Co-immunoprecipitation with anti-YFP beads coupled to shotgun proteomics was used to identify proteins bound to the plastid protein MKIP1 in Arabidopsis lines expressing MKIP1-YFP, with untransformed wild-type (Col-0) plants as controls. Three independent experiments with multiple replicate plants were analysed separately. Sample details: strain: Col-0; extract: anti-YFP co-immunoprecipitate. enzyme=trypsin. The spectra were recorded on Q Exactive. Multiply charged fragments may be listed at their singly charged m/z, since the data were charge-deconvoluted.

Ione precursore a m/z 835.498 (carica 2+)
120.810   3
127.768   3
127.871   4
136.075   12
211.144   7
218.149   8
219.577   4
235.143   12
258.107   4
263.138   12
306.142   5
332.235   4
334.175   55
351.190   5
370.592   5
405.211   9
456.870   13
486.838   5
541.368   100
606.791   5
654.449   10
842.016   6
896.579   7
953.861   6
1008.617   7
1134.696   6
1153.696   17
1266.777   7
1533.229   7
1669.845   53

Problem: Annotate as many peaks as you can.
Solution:
541.37 → y5
334.18 → b3
235.14 → a2
263.14 → b2
136.08 → Y immonium
654.45 → y6
405.21 → b4
218.15 → y2
896.58 → y8
211.14 → internal-LP
306.14 → internal-YAA
258.11 → internal-QE

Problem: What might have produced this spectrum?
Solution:
  VYAAIQQELLPILAK [secure, 99%]

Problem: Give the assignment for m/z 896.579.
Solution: The peak at m/z 896.579 is assigned to y8, which represents the last 8 residues (ELLPILAK), charge 1+.